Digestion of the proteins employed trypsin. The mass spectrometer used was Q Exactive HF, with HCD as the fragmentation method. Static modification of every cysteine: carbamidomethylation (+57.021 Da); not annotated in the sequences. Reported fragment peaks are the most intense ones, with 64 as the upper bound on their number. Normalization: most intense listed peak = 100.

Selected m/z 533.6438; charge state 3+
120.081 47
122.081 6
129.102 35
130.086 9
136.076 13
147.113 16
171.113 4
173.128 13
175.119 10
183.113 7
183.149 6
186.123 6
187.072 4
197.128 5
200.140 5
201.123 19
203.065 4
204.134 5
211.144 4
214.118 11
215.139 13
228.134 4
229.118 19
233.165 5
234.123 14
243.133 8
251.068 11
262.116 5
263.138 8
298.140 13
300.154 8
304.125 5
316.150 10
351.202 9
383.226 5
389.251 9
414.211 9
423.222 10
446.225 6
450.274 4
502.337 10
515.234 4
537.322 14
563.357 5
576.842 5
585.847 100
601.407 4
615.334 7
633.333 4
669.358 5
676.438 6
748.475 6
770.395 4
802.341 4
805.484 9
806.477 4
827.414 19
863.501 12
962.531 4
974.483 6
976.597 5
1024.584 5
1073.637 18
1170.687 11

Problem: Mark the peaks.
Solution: 120.081: imm. F | 129.102: y1-H2O | 130.086: y1-NH3 | 147.113: y1 | 171.113: LG internal | 183.149: LP-CO internal | 186.123: GK internal | 201.123: a2 | 203.065: DS internal | 211.144: LP internal | 228.134: LGG internal | 229.118: b2 | 298.140: b3-H2O | 316.150: b3 | 389.251: y4 | 423.222: PPID internal | 502.337: y5 | 537.322: y10^2+ | 576.842: y11-H2O^2+ | 585.847: y11^2+ | 601.407: y6 | 669.358: PPIDFV internal | 748.475: y7 | 863.501: y8 | 976.597: y9 | 1073.637: y10 | 1170.687: y11

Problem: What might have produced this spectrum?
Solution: IDSLPPIDFVLGGKK [very strong]

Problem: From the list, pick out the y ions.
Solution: y1, y4, y5, y6, y7, y8, y9, y10 and y11.

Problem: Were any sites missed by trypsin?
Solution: 1, on the C-terminal side of K14.

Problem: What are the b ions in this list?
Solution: b2 and b3.

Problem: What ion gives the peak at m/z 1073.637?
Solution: The ion at m/z 1073.637 is y10, corresponding to the last 10 residues (PIDFVLGGKK), charge 1+.